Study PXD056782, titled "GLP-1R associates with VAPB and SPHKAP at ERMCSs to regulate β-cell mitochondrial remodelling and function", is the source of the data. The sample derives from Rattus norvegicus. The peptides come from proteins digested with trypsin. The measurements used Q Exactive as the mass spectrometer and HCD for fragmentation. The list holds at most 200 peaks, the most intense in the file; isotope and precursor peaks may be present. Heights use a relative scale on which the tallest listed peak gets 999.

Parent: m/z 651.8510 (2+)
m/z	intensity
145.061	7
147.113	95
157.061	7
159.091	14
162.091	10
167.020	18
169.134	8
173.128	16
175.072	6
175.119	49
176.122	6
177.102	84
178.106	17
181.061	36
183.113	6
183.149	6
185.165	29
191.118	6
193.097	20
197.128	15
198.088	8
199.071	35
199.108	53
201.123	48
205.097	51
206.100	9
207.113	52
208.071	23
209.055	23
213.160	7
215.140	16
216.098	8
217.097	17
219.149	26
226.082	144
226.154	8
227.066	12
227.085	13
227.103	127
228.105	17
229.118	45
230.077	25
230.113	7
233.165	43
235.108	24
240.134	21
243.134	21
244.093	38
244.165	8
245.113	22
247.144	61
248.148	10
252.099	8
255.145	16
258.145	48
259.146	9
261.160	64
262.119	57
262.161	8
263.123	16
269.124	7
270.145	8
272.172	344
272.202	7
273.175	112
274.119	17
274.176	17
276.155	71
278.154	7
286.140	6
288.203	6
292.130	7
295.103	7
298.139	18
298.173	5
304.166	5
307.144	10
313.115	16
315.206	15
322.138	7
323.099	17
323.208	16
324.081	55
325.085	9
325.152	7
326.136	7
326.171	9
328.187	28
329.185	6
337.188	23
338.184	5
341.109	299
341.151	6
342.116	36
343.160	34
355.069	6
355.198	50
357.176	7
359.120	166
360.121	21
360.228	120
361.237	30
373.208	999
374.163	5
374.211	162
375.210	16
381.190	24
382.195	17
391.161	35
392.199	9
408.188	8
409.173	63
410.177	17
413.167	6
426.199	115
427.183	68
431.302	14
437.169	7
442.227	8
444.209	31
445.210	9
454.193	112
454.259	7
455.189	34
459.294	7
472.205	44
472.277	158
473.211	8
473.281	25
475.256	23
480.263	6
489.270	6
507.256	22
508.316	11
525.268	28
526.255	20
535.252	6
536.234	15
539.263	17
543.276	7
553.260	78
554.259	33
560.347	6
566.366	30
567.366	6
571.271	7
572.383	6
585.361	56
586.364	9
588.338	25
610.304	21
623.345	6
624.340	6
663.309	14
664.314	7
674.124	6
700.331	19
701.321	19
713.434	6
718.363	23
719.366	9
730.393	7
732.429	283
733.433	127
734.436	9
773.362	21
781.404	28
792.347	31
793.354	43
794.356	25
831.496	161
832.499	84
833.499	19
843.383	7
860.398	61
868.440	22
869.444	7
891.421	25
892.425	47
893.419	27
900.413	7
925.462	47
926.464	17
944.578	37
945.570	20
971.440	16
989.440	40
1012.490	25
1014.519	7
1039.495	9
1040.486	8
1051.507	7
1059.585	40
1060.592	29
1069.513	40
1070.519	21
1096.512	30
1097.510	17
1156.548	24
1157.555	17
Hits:
- ENDLVFLVPEK [0.99]
Modifications: none
Elemental formula: C60H95N13O19
Precursor error: +0.6 ppm
Backbone bonds with an ion: 9 of 10
Precursor neutral mass: 1301.687 Da
Residues whose order the peaks leave open: E1-N2
Peaks accounted for:
ion	m/z
y1	147.113
y2	276.155
y3	373.208
y4	472.277
y5	585.361
y6	732.429
y7	831.496
y8	944.578
b2	244.093
b3	359.120
b4	472.205
b5	571.271
y2-H2O	258.145
y3-H2O	355.198
b2-H2O	226.082
b2-NH3	227.066
b3-H2O	341.109
b4-H2O	454.193
b5-H2O	553.260
b6-H2O	700.331
b6-NH3	701.321
a2	216.098
a4	444.209
a5	543.276
VP-CO internal	169.134
LV-CO internal	185.165
VP internal	197.128
PE-CO internal	199.108
DL-CO internal	201.123
LV internal	213.160
VF-CO internal	219.149
PE internal	227.103
DL internal	229.118
ND internal	230.077
FL-CO internal	233.165
VF internal	247.144
FL internal	261.160
VPE internal	326.171
DLV internal	328.187
NDL internal	343.160
LVF internal	360.228
NDLV internal	442.227
VFLV internal	459.294
DLVF internal	475.256
b2-H2O M+1	227.085
PE internal M+1	228.105
VF internal M+1	248.148
y2-H2O M+1	259.146
FL internal M+1	262.161
b3-H2O M+1	342.116
b3 M+1	360.121
y3 M+1	374.211
a4 M+1	445.210
b4 M+1	473.211
y4 M+1	473.281
b5-H2O M+1	554.259
y5 M+1	586.364
y6 M+1	733.433
y6 M+2	734.436
y7 M+1	832.499
y7 M+2	833.499
Likely interfering peptide: GFGFVEFEDPR (2+), giving y1 175.119, b2 205.097, b3 262.119, y2 272.172, y5 663.309, y6 792.347, y7 891.421